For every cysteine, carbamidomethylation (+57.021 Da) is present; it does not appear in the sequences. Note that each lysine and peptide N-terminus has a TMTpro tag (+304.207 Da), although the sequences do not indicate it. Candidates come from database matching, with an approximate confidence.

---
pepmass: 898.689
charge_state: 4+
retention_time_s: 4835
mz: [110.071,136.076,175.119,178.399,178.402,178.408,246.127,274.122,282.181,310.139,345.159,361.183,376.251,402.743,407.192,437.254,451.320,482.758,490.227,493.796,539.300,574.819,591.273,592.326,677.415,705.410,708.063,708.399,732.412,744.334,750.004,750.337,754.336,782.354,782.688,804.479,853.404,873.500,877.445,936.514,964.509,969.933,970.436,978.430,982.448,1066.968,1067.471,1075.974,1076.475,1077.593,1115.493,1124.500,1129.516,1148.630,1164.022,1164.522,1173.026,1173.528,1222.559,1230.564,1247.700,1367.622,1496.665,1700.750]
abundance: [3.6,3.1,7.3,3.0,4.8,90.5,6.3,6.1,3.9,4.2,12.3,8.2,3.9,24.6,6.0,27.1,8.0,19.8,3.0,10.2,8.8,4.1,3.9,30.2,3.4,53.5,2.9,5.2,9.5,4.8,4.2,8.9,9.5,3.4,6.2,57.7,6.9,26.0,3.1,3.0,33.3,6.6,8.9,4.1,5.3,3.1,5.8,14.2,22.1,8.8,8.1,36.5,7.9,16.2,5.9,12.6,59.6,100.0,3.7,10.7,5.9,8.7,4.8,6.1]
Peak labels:
y1 +R	175.119
y3 +GE	361.183
y4 +E	490.227
y5 +T	591.273
y6 +Y	754.336
y7 +V	853.404
y8 +E	982.448
y9 +F	1129.516
y10 +T	1230.564
y11 +H	1367.622
y12 +E	1496.665
y14 +GF	1700.750
y16 2+ +TH	969.933
y18 2+ +PD	1075.974
y19 2+ +P	1124.500
y19 3+	750.004
y20 2+ +P	1173.026
y20 3+	782.354
y21 2+ +V	1222.559
b1 +A	376.251
b3 +SE	592.326
b4 +I	705.410
b5 +V	804.479
b6 +C	964.509
b7 +L	1077.593
b8 +A	1148.630
b9 +V	1247.700
y18-H2O 2+	1066.968
y19-H2O 2+	1115.493
y20-H2O 2+	1164.022
y20-NH3 2+	1164.522
a4	677.415
a6	936.514
int. CL-CO	246.127
int. CL	274.122
int. PPD	310.139
int. CLA	345.159
int. PPPD	407.192
imm(H)	110.071
imm(Y)	136.076
y19 3+ isotope	750.337
y20 3+ isotope	782.688
y16 2+ isotope	970.436
y18-H2O 2+ isotope	1067.471
y18 2+ isotope	1076.475
y20 2+ isotope	1173.528
Peptide: ASEIVCLAVPPPDTHGFEHTFEVYTEGER (99%)
Mods: only the fixed ones
Calculated mass: 3590.7312 Da
Bond coverage: 23 of 28
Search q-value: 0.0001
Organism: Homo sapiens
Measured neutral mass: 3590.727 Da

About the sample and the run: The sample comes from Homo sapiens. The sample was digested using trypsin. Fragment spectra were generated by HCD and measured on Orbitrap Fusion Lumos.